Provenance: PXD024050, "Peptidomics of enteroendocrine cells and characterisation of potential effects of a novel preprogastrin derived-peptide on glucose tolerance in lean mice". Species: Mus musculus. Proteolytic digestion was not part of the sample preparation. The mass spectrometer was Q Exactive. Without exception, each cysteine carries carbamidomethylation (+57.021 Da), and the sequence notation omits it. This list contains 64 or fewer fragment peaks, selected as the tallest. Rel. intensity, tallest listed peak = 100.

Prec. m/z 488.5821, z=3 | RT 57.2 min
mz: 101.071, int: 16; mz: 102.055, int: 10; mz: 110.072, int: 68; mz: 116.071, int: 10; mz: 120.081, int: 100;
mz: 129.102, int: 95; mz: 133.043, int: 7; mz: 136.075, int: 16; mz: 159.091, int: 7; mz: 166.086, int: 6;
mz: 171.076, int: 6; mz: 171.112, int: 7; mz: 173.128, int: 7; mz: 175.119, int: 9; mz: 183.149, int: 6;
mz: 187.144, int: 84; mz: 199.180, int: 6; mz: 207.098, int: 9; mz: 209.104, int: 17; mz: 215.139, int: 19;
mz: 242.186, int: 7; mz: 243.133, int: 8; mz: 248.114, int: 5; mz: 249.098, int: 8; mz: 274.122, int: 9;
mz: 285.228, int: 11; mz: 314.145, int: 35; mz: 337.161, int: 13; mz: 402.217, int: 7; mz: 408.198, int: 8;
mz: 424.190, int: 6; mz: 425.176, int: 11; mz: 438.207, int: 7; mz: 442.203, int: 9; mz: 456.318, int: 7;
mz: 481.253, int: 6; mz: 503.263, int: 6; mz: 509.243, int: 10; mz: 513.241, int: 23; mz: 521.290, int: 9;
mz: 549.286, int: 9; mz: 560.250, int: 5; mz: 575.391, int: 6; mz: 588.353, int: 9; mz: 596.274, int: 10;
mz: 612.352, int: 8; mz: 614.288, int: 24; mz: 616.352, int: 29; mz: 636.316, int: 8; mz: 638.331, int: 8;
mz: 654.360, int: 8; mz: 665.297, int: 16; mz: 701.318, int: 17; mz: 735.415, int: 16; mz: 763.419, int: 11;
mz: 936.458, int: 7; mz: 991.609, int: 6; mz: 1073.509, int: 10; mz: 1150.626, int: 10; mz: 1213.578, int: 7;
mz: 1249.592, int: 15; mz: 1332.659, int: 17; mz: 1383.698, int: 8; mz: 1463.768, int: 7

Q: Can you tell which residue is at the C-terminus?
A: S, serine.

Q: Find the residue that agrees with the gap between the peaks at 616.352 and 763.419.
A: The gap amounts to 147.067; the matching residue is phenylalanine (F) at residue mass 147.068.

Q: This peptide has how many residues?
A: It has 13 residues.

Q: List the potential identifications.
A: TLKLCFSTAQHAS
Confidence: 99%

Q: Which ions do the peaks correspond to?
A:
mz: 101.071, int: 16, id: imm Q; mz: 102.055, int: 10, id: unassigned; mz: 110.072, int: 68, id: imm H; mz: 116.071, int: 10, id: unassigned; mz: 120.081, int: 100, id: imm F;
mz: 129.102, int: 95, id: unassigned; mz: 133.043, int: 7, id: imm C(cam); mz: 136.075, int: 16, id: unassigned; mz: 159.091, int: 7, id: unassigned; mz: 166.086, int: 6, id: unassigned;
mz: 171.076, int: 6, id: unassigned; mz: 171.112, int: 7, id: unassigned; mz: 173.128, int: 7, id: unassigned; mz: 175.119, int: 9, id: unassigned; mz: 183.149, int: 6, id: unassigned;
mz: 187.144, int: 84, id: a_2; mz: 199.180, int: 6, id: unassigned; mz: 207.098, int: 9, id: unassigned; mz: 209.104, int: 17, id: int. HA; mz: 215.139, int: 19, id: b_2;
mz: 242.186, int: 7, id: int. LK; mz: 243.133, int: 8, id: unassigned; mz: 248.114, int: 5, id: unassigned; mz: 249.098, int: 8, id: unassigned; mz: 274.122, int: 9, id: int. LC;
mz: 285.228, int: 11, id: unassigned; mz: 314.145, int: 35, id: y_3; mz: 337.161, int: 13, id: int. AQH; mz: 402.217, int: 7, id: int. KLC; mz: 408.198, int: 8, id: int. AQHA;
mz: 424.190, int: 6, id: y_4-H2O; mz: 425.176, int: 11, id: y_4-NH3; mz: 438.207, int: 7, id: int. TAQH; mz: 442.203, int: 9, id: y_4; mz: 456.318, int: 7, id: b_4;
mz: 481.253, int: 6, id: unassigned; mz: 503.263, int: 6, id: unassigned; mz: 509.243, int: 10, id: unassigned; mz: 513.241, int: 23, id: y_5; mz: 521.290, int: 9, id: unassigned;
mz: 549.286, int: 9, id: int. KLCF; mz: 560.250, int: 5, id: unassigned; mz: 575.391, int: 6, id: unassigned; mz: 588.353, int: 9, id: a_5; mz: 596.274, int: 10, id: y_6-H2O;
mz: 612.352, int: 8, id: unassigned; mz: 614.288, int: 24, id: y_6; mz: 616.352, int: 29, id: b_5; mz: 636.316, int: 8, id: unassigned; mz: 638.331, int: 8, id: unassigned;
mz: 654.360, int: 8, id: unassigned; mz: 665.297, int: 16, id: unassigned; mz: 701.318, int: 17, id: y_7; mz: 735.415, int: 16, id: unassigned; mz: 763.419, int: 11, id: b_6;
mz: 936.458, int: 7, id: unassigned; mz: 991.609, int: 6, id: unassigned; mz: 1073.509, int: 10, id: unassigned; mz: 1150.626, int: 10, id: unassigned; mz: 1213.578, int: 7, id: unassigned;
mz: 1249.592, int: 15, id: y_11; mz: 1332.659, int: 17, id: unassigned; mz: 1383.698, int: 8, id: unassigned; mz: 1463.768, int: 7, id: unassigned

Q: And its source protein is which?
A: Heterogeneous nuclear ribonucleoprotein L (Hnrnpl, Q8R081), residues 574 to 586.

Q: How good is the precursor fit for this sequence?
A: Calc. m/z 488.5819, error +0.4 ppm.